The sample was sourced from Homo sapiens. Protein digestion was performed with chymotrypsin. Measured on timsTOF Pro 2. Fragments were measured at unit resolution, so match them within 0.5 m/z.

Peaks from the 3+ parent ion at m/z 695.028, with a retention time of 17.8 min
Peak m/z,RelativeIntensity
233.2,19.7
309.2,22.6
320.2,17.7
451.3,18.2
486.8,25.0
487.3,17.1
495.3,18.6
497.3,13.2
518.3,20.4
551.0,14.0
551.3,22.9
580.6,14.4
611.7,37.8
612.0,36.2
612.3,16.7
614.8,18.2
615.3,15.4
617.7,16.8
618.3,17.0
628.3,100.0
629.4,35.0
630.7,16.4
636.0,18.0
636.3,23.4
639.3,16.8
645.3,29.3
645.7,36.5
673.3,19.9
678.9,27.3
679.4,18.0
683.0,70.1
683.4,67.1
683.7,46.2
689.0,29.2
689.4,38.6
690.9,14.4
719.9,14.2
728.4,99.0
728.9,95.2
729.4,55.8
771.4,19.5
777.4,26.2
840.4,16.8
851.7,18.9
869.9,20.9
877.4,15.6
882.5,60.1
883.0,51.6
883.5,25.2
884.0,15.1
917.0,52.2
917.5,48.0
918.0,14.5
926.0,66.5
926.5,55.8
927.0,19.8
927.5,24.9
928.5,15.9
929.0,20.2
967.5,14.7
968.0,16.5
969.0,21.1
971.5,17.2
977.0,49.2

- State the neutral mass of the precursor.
  2082.062 Da, the result of (m/z minus 1.00728) times 3.

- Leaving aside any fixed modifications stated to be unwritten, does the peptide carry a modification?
  Yes: oxidation on M6.

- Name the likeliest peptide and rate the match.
  VKPVAM[Oxidation]EEAQEKVPPNSTL
P(correct): 0.99
Competing matches: -

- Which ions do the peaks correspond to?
  y2 at 233.2; y3 at 320.2; y6 at 628.3; b5 at 495.3; b7 at 771.4; b9 at 971.5; b11²⁺ at 614.8; b12²⁺ at 678.9; b13²⁺ at 728.4; b17²⁺ at 926.0; b18²⁺ at 977.0; b16²⁺ or b8-H2O at 882.5; b18-H2O²⁺ or y9-NH3 at 967.5; parent-H2O³⁺ at 689.4; y6 isotope at 629.4

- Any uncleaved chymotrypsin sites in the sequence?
  Missed cleavages: none.

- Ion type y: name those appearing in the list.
  y2, y3 and y6.

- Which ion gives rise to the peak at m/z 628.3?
  The peak at m/z 628.3 is assigned to y6, which represents the last 6 residues (PPNSTL), charge 1+.

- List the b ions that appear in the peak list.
  b5, b7, b9, b11, b12, b13, b17 and b18.